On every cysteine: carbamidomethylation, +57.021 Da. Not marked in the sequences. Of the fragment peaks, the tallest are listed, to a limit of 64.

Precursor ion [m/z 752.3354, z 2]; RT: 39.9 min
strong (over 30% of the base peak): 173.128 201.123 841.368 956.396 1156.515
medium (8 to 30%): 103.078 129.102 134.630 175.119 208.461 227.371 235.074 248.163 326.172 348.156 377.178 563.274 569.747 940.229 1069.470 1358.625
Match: TVM(+15.99)SLDYDSVSDR (0.99)
Backbone bonds with an ion: 8 of 12
Measured neutral mass: 1502.656 Da
Order not shown by the fragments: T1-V2, Y7-D8, S9-V10, S11-D12
Interpreted peaks:
175.119: y1
377.178: y3
563.274: y5
841.368: y7
956.396: y8
1069.470: y9
1156.515: y10
201.123: b2
348.156: b3
173.128: a2
235.074: internal M(+15.99)S

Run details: Derived from Homo sapiens. Conditions of this sample: run type: fraction series; material: kidney cortex biopsy, pooled; fraction: gel slice 03. Digested with trypsin. MS used: Q Exactive HF.